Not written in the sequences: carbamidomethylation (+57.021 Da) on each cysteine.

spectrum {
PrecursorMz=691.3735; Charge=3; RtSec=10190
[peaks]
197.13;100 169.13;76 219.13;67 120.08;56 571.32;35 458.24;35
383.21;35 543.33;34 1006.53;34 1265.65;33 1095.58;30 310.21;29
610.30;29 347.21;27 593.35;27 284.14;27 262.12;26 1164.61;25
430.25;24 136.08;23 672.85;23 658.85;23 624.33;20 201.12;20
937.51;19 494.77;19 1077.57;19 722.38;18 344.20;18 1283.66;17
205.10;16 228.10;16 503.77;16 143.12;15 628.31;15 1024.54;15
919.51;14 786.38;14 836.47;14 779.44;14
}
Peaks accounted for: 219.13 = y2 +LS | 197.13 = b2 +VP | 310.21 = b3 +I | 593.35 = b5 +PW | 779.44 = b7 +VS | 836.47 = b8 +G | 937.51 = b9 +T | 1024.54 = b10 +S | 1095.58 = b11 +A | 1283.66 = b13 +ST | 201.12 = y2-H2O | 919.51 = b9-H2O | 1006.53 = b10-H2O | 1077.57 = b11-H2O | 1164.61 = b12-H2O | 1265.65 = b13-H2O | 169.13 = a2 | 205.10 = internal-FG | 262.12 = internal-FGG | 284.14 = internal-PW | 344.20 = internal-PVF | 383.21 = internal-PWV | 458.24 = internal-PVFGG | 571.32 = internal-PVFGGI | 628.31 = internal-PWVSGT | 120.08 = imm(F)
Candidate: VPIPWVSGTSASTPVFGGILS [0.99]
Molecular formula: C97H150N22O28; From protein: Tripeptidyl-peptidase 1 (TPP1, O14773); Location: 466-486; Peptide ends: one end was not made by the enzyme; Order not fixed by the main ion series: V1-P2, P4-W5, V6-S7, S12-T13, P14-I19, L20-S21

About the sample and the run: The sample was taken from Homo sapiens. Sample conditions: material: urine; method: Orbitrap Exploris 480, FAIMS 3 compensation voltages, 180 min gradient. Proteins were proteolysed with trypsin. Dissociation method: HCD.